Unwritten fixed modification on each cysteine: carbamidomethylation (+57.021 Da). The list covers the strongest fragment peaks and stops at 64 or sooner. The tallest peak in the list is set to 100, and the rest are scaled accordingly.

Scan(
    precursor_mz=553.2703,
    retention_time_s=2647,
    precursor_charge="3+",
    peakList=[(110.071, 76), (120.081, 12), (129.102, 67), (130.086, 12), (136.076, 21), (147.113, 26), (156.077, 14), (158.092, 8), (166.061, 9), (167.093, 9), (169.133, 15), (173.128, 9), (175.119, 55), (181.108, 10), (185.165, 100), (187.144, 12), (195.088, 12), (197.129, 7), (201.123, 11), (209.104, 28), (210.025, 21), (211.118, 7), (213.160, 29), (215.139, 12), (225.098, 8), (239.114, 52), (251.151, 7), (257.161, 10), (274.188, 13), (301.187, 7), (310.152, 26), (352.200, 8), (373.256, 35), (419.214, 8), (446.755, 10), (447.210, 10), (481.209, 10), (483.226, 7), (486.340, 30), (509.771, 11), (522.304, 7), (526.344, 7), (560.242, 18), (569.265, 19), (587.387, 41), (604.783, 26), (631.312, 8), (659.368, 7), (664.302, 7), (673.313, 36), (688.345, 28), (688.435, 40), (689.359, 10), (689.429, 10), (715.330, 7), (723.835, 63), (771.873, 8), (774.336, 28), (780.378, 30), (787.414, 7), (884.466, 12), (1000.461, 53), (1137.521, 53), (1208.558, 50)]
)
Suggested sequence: SRDSNVDPVGACVGPK
Chance of being right: 90%
Modified residues: only the fixed ones | Molecular formula: C67H112N22O25S | Theoretical neutral mass: 1656.7890 Da | Precursor mass error: +0.1 ppm | Explained intensity: 15% | Cleavages seen: 6 of 15 | Measured neutral mass: 1656.789 Da | Peptide ends: one end was not made by the enzyme | Residues whose order the peaks leave open: S1-N5, V6-D7, G10-V13, G14-P15
Peak labels: 129.102: y1-18; 688.345: y7; 774.336: b7; 147.113: y1; 560.242: b5; 130.086: y1-17; 884.466: y9; 301.187: y3; 787.414: y8

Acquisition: The peptides result from digestion with trypsin. Spectra from Orbitrap Exploris 480, fragmentation method HCD.